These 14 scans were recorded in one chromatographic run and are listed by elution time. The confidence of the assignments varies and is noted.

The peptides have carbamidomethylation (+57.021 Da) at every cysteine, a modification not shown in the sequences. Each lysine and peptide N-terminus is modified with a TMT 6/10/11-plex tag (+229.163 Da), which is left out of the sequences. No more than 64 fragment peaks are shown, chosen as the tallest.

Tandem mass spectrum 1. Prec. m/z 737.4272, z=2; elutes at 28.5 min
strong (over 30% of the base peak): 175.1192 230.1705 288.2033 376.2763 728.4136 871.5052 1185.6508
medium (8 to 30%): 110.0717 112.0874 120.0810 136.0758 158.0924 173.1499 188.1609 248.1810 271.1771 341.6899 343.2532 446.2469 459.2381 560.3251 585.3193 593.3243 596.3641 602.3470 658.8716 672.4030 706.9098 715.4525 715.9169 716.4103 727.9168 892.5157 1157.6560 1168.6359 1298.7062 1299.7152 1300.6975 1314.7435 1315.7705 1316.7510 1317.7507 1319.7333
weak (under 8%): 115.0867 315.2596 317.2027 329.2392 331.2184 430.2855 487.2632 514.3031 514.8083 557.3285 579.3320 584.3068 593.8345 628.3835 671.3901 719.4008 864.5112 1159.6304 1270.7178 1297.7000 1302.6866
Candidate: SERPPIFEIR as its M+1 isotope
Match confidence: confident, 98%
Protein's organism: Homo sapiens
Assigned peaks: 230.1705 = whole tag, 288.2033 = y(2), 728.4136 = prec-NH3^2+, 175.1192 = y(1), 871.5052 = y(7), 1185.6508 = b(8), 1157.6560 = a(8), 602.3470 = b(3), 585.3193 = b(3)-NH3, 727.9168 = prec-H2O^2+, 120.0810 = immonium F, 593.3243 = b(8)^2+, 446.2469 = b(2), 158.0924 = y(1)-NH3, 112.0874 = immonium R-NH3, 892.5157 = b(6)-NH3, 271.1771 = y(2)-NH3, 317.2027 = b(1), 514.8083 = y(8)^2+ iso1, 584.3068 = internal PPIFE, 514.3031 = y(8)^2+

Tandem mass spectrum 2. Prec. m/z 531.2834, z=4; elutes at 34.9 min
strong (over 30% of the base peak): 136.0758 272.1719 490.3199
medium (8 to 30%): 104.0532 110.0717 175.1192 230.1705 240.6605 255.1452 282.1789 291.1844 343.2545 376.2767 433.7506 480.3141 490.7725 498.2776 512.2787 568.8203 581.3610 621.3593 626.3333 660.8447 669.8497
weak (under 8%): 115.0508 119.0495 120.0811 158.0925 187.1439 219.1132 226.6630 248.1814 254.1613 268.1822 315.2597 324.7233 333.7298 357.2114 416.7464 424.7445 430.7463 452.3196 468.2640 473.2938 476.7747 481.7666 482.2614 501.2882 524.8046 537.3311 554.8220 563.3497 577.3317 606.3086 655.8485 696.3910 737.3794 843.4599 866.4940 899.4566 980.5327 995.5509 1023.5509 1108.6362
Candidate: TRPEFYLN[+0.9840]SYMNK
Match confidence: confident, 98%
Protein's organism: Homo sapiens
Assigned peaks: 136.0758 = immonium Y, 490.3199 = y(2), 230.1705 = whole tag, 626.3333 = b(8)^2+, 376.2767 = y(1), 669.8497 = b(9)^2+, 104.0532 = immonium M, 621.3593 = y(3), 512.2787 = b(6)^2+, 568.8203 = b(7)^2+, 660.8447 = b(9)-H2O^2+, 120.0811 = immonium F, 473.2938 = y(2)-NH3, 1023.5509 = b(6), 430.7463 = b(5)^2+, 357.2114 = b(4)^2+, 843.4599 = b(5)-NH3, 995.5509 = a(6), 696.3910 = b(4)-NH3

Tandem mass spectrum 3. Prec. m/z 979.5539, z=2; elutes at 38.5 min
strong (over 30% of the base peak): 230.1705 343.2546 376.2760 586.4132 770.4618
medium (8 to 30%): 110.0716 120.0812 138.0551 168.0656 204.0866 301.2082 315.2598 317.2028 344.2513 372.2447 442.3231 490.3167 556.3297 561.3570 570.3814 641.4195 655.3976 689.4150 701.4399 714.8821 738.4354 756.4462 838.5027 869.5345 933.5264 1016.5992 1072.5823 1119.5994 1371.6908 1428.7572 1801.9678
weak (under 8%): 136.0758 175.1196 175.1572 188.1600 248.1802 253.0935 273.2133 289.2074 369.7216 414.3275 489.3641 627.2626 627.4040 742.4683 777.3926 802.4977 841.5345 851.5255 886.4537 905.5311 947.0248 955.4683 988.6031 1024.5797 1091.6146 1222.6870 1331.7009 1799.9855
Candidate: LVQAEYWHDPIK as its M+1 isotope
Match confidence: confident, 99%
Protein's organism: Homo sapiens
Assigned peaks: 230.1705 = whole tag, 586.4132 = y(3), 376.2760 = y(1), 343.2546 = b(1), 770.4618 = b(5), 933.5264 = b(6), 570.3814 = b(3), 1371.6908 = b(9), 442.3231 = b(2), 315.2598 = a(1), 110.0716 = immonium H, 701.4399 = y(4), 641.4195 = b(4), 1119.5994 = b(7), 838.5027 = y(5), 742.4683 = a(5), 905.5311 = a(6), 136.0758 = immonium Y, 1091.6146 = a(7), 489.3641 = y(2), 253.0935 = internal HD, 1024.5797 = y(6), 414.3275 = a(2)

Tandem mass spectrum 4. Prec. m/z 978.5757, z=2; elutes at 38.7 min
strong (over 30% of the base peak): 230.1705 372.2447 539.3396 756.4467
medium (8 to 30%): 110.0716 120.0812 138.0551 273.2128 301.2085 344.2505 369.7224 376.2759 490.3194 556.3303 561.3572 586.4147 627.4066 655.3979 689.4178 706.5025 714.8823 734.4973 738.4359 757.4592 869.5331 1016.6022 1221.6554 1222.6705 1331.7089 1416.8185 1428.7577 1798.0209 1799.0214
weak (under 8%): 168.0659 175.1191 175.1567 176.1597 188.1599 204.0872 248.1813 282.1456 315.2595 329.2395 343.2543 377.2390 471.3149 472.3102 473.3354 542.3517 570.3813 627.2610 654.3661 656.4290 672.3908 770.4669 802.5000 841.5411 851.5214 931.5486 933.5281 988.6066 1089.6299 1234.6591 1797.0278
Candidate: FKPEELVDYK as its M+1 isotope
Match confidence: confident, 99%
Assigned peaks: 230.1705 = whole tag, 539.3396 = y(2), 376.2759 = y(1), 734.4973 = b(2), 1416.8185 = b(8), 1221.6554 = y(8), 120.0812 = immonium F, 706.5025 = a(2), 654.3661 = y(3), 1089.6299 = b(5), 377.2390 = b(1)

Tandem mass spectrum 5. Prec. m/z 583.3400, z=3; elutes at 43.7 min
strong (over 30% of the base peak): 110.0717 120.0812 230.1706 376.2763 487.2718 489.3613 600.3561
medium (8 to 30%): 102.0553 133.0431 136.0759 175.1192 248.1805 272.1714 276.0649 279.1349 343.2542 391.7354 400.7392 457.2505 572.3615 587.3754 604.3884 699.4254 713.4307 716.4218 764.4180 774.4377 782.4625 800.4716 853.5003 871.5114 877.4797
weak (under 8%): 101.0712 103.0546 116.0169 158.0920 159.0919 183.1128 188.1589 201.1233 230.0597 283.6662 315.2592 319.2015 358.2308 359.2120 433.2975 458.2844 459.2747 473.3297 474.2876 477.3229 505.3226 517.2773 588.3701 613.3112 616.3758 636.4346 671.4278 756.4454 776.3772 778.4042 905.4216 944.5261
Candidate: EQLVTALCDIK
Match confidence: confident, 99%
Protein's organism: Homo sapiens | Termini: one end was not made by the enzyme
Assigned peaks: 376.2763 = y(1), 600.3561 = b(3), 230.1706 = whole tag, 489.3613 = y(2), 487.2718 = b(2), 764.4180 = y(4), 699.4254 = b(4), 604.3884 = y(3), 800.4716 = b(5), 782.4625 = b(5)-H2O, 871.5114 = b(6), 102.0553 = immonium E, 133.0431 = immonium C(cam), 276.0649 = internal CD, 853.5003 = b(6)-H2O, 572.3615 = a(3), 183.1128 = internal VT-H2O, 359.2120 = b(1), 201.1233 = internal VT, 101.0712 = immonium Q, 671.4278 = a(4), 459.2747 = a(2)

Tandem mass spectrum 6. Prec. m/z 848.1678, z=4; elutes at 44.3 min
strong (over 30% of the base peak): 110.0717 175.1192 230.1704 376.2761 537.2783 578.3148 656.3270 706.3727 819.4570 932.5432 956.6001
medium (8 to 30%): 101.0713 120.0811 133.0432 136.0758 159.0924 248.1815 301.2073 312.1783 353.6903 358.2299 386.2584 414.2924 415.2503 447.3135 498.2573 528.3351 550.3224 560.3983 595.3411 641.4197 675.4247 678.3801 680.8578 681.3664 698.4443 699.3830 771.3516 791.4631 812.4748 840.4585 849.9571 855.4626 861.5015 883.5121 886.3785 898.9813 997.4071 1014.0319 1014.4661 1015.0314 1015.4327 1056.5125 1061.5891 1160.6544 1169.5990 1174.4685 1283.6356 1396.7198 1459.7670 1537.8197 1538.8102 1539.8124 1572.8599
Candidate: QGYQLIEGNQVLHSFTAVCQDDGTWHR as its M+1 isotope
Match confidence: confident, 99%
Protein's organism: Homo sapiens
Assigned peaks: 706.3727 = b(4), 819.4570 = b(5), 656.3270 = y(5), 230.1704 = whole tag, 110.0717 = immonium H, 175.1192 = y(1), 578.3148 = b(3), 932.5432 = b(6), 771.3516 = y(6), 886.3785 = y(7), 136.0758 = immonium Y, 1174.4685 = y(9), 415.2503 = b(2), 101.0713 = immonium Q, 133.0432 = immonium C(cam), 312.1783 = y(2), 120.0811 = immonium F, 498.2573 = y(3), 358.2299 = b(1), 1061.5891 = b(7), 550.3224 = a(3), 678.3801 = a(4), 1014.0319 = b(16)-H2O^2+, 791.4631 = a(5), 997.4071 = y(8)-NH3, 855.4626 = b(13)^2+, 1572.8599 = b(12), 159.0924 = immonium W, 898.9813 = b(14)^2+, 1459.7670 = b(11)

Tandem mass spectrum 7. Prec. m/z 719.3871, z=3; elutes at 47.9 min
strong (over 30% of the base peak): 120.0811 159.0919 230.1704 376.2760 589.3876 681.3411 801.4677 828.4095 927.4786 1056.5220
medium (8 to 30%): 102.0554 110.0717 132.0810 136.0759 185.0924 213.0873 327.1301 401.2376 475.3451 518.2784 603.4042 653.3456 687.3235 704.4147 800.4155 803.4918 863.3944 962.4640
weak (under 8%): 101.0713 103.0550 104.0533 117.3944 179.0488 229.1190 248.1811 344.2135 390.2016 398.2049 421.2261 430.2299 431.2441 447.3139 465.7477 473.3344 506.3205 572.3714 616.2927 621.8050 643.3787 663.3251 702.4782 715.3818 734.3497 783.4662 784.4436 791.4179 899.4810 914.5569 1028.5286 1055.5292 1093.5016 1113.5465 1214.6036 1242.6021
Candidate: NSSYFVEWIPN[+0.9840]NVK
Match confidence: confident, 98%
Assigned peaks: 801.4677 = y(5), 159.0919 = immonium W, 1056.5220 = b(7), 828.4095 = b(5), 376.2760 = y(1), 120.0811 = immonium F, 681.3411 = b(4), 230.1704 = whole tag, 589.3876 = y(3), 927.4786 = b(6), 800.4155 = a(5), 704.4147 = y(4), 475.3451 = y(2), 327.1301 = internal PN[+0.9840]N, 518.2784 = b(3), 213.0873 = internal PN[+0.9840], 401.2376 = y(5)^2+, 102.0554 = immonium E, 136.0759 = immonium Y, 653.3456 = a(4), 185.0924 = internal PN[+0.9840]-CO, 1242.6021 = b(8), 1028.5286 = a(7), 899.4810 = a(6), 431.2441 = b(2), 229.1190 = internal VE, 784.4436 = y(5)-NH3, 1214.6036 = a(8), 344.2135 = b(1), 663.3251 = b(4)-H2O, 914.5569 = y(6)

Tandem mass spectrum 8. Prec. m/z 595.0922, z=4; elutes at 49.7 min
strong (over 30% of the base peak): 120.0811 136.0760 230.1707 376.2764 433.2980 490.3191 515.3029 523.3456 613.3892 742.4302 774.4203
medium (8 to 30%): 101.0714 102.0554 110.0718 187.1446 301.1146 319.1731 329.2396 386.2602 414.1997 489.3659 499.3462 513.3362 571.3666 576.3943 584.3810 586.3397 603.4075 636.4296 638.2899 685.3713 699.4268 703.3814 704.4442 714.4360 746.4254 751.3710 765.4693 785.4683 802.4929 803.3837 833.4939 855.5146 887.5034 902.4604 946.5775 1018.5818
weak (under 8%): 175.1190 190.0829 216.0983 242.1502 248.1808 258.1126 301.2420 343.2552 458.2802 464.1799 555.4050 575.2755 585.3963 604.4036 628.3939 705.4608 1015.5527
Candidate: VGLNELYN[+0.9840]GQILETIGGK
Match confidence: likely, 80%
Competing matches: VGLNELYNGQILETIGGK as its M+1 isotope [unlikely, 5%]; other [unlikely, 15%]
Protein's organism: Homo sapiens
Assigned peaks, assuming the first: 490.3191 = y(3), 376.2764 = y(1), 742.4302 = b(5), 136.0760 = immonium Y, 230.1707 = whole tag, 613.3892 = b(4), 433.2980 = y(2), 855.5146 = b(6), 301.1146 = internal N[+0.9840]GQ, 102.0554 = immonium E, 714.4360 = a(5), 499.3462 = b(3), 603.4075 = y(4), 386.2602 = b(2), 101.0714 = immonium Q, 329.2396 = b(1), 833.4939 = y(6), 946.5775 = y(7), 1018.5818 = b(7), 414.1997 = internal GLNE, 585.3963 = y(4)-H2O, 464.1799 = internal YN[+0.9840]GQ, 242.1502 = internal QI, 301.2420 = a(1)

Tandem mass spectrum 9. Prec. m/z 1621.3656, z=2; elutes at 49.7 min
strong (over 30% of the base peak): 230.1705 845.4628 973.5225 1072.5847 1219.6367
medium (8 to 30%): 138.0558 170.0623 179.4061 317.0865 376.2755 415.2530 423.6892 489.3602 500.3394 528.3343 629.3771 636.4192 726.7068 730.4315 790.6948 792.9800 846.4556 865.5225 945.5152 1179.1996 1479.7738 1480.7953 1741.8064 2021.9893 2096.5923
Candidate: GQLTTDQVFPYPSVLNEEQTQFLK as its M+1 isotope
Match confidence: probable, 95%
Protein's organism: Homo sapiens
Assigned peaks: 973.5225 = b(7), 845.4628 = b(6), 1072.5847 = b(8), 1219.6367 = b(9), 230.1705 = whole tag, 376.2755 = y(1), 489.3602 = y(2), 636.4192 = y(3), 945.5152 = a(7), 629.3771 = b(4), 500.3394 = a(3), 415.2530 = b(2), 528.3343 = b(3), 1479.7738 = b(11), 865.5225 = y(5), 730.4315 = b(5)

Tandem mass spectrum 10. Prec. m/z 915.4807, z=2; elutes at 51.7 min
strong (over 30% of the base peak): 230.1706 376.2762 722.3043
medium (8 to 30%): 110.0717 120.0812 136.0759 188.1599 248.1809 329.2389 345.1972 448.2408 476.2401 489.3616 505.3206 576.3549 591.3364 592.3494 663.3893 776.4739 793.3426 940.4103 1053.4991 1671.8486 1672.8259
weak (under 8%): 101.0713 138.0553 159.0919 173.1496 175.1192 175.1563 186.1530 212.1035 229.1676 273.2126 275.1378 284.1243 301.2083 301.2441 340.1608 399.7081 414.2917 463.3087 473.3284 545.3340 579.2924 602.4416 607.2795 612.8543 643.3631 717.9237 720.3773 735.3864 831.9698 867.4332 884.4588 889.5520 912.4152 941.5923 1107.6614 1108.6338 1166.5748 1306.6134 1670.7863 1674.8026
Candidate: DMMDAFILSAEK as its M+1 isotope
Match confidence: confident, 99%
Protein's organism: Homo sapiens
Assigned peaks: 230.1706 = whole tag, 376.2762 = y(1), 722.3043 = b(4), 940.4103 = b(6), 345.1972 = b(1), 120.0812 = immonium F, 793.3426 = b(5), 663.3893 = y(4), 1053.4991 = b(7), 776.4739 = y(5), 476.2401 = b(2), 505.3206 = y(2), 576.3549 = y(3), 448.2408 = a(2), 1107.6614 = y(8), 1166.5748 = b(8), 607.2795 = b(3), 912.4152 = a(6), 889.5520 = y(6), 545.3340 = y(8)-H2O^2+

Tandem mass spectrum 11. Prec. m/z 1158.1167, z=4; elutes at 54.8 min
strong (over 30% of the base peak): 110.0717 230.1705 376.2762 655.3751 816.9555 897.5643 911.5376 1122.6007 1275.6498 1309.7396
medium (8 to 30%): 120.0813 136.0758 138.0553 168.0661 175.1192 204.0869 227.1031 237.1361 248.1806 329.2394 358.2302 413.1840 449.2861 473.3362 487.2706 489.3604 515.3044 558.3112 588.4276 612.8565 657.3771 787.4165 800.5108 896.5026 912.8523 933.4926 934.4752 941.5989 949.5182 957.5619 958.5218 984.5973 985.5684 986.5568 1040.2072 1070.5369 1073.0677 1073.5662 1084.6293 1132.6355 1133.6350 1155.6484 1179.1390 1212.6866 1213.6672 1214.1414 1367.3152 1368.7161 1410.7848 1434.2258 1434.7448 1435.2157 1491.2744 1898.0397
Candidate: QEAVFENLDKPGETQVISYEMLHVTPPMSPPDVLK as its M+3 isotope
Match confidence: confident, 99%
Protein's organism: Homo sapiens
Assigned peaks: 110.0717 = immonium H, 230.1705 = whole tag, 376.2762 = y(1), 897.5643 = y(6), 1309.7396 = y(10), 816.9555 = b(10)^2+, 655.3751 = y(10)^2+, 1122.6007 = b(16)^2+, 1275.6498 = b(9), 1368.7161 = b(20)^2+, 489.3604 = y(2), 1073.5662 = b(15)^2+ iso1, 1212.6866 = y(9), 1179.1390 = b(17)^2+, 588.4276 = y(3), 657.3771 = b(4), 1410.7848 = y(11), 949.5182 = b(13)-H2O^2+, 1213.6672 = b(18)-H2O^2+, 984.5973 = y(7), 1073.0677 = b(15)^2+, 958.5218 = b(13)^2+, 136.0758 = immonium Y, 120.0813 = immonium F, 800.5108 = y(5), 1434.2258 = b(21)^2+, 358.2302 = b(1), 1214.1414 = b(18)-NH3^2+, 787.4165 = b(5)-NH3, 558.3112 = b(3), 449.2861 = y(6)^2+, 487.2706 = b(2), 933.4926 = b(6), 237.1361 = internal HV, 413.1840 = internal PPMS

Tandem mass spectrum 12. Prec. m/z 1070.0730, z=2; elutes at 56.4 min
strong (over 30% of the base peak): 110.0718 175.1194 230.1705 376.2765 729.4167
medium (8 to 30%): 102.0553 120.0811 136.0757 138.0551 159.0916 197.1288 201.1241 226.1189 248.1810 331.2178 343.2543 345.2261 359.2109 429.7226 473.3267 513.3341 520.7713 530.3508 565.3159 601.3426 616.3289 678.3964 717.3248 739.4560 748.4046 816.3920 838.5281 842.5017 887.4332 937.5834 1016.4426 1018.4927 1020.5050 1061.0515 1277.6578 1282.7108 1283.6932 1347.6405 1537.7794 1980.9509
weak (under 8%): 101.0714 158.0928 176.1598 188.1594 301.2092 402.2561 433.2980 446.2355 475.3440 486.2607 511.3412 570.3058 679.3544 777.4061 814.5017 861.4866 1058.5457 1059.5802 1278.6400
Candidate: ELEFLSMANVELSSLAR as its M+1 isotope
Match confidence: likely, 75%
Competing matches: other [unlikely, 25%]
Assigned peaks: 230.1705 = whole tag, 175.1194 = y(1), 120.0811 = immonium F, 331.2178 = a(1), 359.2109 = b(1), 601.3426 = b(3), 1277.6578 = y(12), 748.4046 = b(4), 102.0553 = immonium E, 1061.0515 = prec-NH3^2+, 1537.7794 = y(14), 861.4866 = b(5), 158.0928 = y(1)-NH3, 1059.5802 = y(10), 486.2607 = y(9)-NH3^2+

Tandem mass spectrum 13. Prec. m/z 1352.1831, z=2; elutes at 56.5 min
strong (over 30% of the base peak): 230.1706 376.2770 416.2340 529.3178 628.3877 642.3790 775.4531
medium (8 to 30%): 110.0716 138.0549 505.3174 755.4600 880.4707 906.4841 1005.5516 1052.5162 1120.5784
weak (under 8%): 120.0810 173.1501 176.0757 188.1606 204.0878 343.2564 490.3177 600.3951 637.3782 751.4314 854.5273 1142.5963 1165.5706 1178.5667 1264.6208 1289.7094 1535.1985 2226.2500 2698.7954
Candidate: ADLVFMVDGSWSIGDENFNK as its M+1 isotope
Match confidence: confident, 99%
Protein's organism: Homo sapiens
Assigned peaks: 230.1706 = whole tag, 376.2770 = y(1), 628.3877 = b(4), 416.2340 = b(2), 529.3178 = b(3), 775.4531 = b(5), 1052.5162 = y(7), 906.4841 = b(6), 1120.5784 = b(8), 880.4707 = y(5), 1005.5516 = b(7), 1264.6208 = b(10), 751.4314 = y(4), 490.3177 = y(2), 120.0810 = immonium F, 637.3782 = y(3)

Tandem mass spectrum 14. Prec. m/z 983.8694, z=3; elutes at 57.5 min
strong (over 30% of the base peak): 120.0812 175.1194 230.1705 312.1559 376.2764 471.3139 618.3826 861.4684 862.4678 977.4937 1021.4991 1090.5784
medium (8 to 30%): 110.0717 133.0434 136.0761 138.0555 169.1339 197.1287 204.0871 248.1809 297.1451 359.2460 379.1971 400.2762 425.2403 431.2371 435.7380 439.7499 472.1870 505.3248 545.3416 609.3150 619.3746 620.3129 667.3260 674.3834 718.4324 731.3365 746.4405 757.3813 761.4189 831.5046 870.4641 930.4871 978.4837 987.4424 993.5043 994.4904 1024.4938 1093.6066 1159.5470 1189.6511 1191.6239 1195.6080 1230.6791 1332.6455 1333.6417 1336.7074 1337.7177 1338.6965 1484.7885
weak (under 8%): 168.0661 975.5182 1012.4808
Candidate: NFEHLIPDAPELIHDFLVNEK as its M+1 isotope
Match confidence: confident, 99%
Protein's organism: Homo sapiens
Assigned peaks: 120.0812 = immonium F, 230.1705 = whole tag, 977.4937 = b(15)-NH3^2+, 376.2764 = y(1), 110.0717 = immonium H, 870.4641 = b(5), 757.3813 = b(4), 718.4324 = y(4), 359.2460 = y(1)-NH3, 1093.6066 = y(7), 505.3248 = y(2), 1230.6791 = y(8), 620.3129 = b(3), 379.1971 = b(4)^2+, 1195.6080 = b(8), 435.7380 = b(5)^2+, 831.5046 = y(5)

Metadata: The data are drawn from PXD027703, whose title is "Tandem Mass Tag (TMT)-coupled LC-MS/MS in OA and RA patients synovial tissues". Species of origin: Homo sapiens. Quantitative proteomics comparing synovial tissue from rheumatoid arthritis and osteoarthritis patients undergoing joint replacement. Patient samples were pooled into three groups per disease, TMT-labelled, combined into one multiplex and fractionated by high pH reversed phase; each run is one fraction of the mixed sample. Experimental condition: run type: fraction series; material: synovial tissue; mixed groups: rheumatoid arthritis pools and osteoarthritis pools; extract: high pH reversed-phase peptide fraction. Proteins were proteolysed with trypsin. Fragmentation was carried out by HCD, with Q Exactive as the instrument.